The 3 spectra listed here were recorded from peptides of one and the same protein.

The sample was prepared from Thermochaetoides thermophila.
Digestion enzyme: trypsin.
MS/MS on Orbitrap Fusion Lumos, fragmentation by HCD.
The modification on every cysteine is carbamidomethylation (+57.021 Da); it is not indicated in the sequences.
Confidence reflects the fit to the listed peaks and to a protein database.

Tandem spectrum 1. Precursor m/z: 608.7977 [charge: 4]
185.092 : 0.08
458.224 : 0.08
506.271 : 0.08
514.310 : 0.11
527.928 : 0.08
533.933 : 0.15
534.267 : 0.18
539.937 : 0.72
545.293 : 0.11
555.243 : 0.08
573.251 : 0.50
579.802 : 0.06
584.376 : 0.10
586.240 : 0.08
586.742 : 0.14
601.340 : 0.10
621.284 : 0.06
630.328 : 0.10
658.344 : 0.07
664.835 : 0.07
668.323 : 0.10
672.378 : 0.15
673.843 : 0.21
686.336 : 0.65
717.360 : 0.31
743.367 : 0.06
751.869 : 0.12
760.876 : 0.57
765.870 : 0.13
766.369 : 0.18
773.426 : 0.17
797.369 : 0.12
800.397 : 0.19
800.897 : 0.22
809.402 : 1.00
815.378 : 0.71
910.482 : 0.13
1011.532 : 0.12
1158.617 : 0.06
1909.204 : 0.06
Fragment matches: 514.310 y4, 601.340 y5, 672.378 y6, 773.426 y7, 910.482 y8, 1011.532 y9, 506.271 y9 2+, 579.802 y10 2+, 630.328 y11 2+, 673.843 y12 2+, 717.360 y13 2+, 760.876 y14 2+, 809.402 y15 2+, 539.937 y15 3+, 458.224 b4, 573.251 b5, 686.336 b6, 815.378 b7, 664.835 y12-H2O 2+, 751.869 y14-H2O 2+, 800.397 y15-H2O 2+, 555.243 b5-H2O, 668.323 b6-H2O, 797.369 b7-H2O, 658.344 a6, 185.092 int(PS), 800.897 y15-H2O 2+ 13C
Proposed peptides: {"KAEEDLEPSSSTFTHTASPNKR": 0.99}

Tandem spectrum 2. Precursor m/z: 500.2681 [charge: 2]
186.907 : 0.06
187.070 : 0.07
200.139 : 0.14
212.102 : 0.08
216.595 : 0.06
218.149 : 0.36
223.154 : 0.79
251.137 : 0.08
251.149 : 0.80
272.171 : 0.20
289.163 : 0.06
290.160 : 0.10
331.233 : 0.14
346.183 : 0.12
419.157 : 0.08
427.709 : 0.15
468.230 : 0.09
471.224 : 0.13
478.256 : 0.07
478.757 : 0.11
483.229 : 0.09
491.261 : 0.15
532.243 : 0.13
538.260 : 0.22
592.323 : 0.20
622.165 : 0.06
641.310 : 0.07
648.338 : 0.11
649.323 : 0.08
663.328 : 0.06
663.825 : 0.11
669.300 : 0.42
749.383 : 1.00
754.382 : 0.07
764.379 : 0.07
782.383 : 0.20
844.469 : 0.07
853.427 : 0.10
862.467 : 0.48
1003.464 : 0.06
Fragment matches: 218.149 y2, 331.233 y3, 648.338 y6, 749.383 y7, 862.467 y8, 251.149 b2, 538.260 b5, 669.300 b6, 782.383 b7, 853.427 b8, 200.139 y2-H2O, 764.379 b7-H2O, 223.154 a2, 491.261 p-H2O 2+, 187.070 int(GE), 419.157 int(TGEM)
Proposed peptides: {"HLTGEMLAK": 0.99}

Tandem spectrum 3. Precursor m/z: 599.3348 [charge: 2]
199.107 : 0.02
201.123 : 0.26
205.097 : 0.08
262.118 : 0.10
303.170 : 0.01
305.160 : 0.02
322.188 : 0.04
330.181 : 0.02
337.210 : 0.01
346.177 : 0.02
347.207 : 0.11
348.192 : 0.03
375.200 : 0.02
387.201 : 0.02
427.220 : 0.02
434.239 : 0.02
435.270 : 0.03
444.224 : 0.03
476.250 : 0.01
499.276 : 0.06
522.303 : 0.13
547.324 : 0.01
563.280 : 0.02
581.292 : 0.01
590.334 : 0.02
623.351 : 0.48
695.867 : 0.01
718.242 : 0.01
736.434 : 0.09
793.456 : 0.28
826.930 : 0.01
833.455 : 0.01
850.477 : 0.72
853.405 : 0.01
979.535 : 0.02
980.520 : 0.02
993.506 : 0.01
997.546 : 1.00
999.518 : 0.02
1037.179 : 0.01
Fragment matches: 322.188 y2, 435.270 y3, 522.303 y4, 623.351 y5, 736.434 y6, 793.456 y7, 850.477 y8, 997.546 y9, 499.276 y9 2+, 201.123 b2, 348.192 b3, 305.160 y2-NH3, 303.170 y5-H2O 2+, 833.455 y8-NH3, 979.535 y9-H2O, 980.520 y9-NH3, 330.181 b3-H2O, 387.201 b4-H2O, 444.224 b5-H2O, 590.334 p-H2O 2+, 205.097 int(FG), 262.118 int(FGG), 375.200 int(IFGG)
Proposed peptides: {"SIFGGITSLFR": 0.99}

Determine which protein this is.
Nucleoporin NUP152 (NUP152, G0SDP9, Chaetomium thermophilum).

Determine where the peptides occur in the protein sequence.
SIFGGITSLFR (9-19), HLTGEMLAK (230-238), KAEEDLEPSSSTFTHTASPNKR (360-381).

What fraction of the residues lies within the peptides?
42 of its 1463 residues (3%).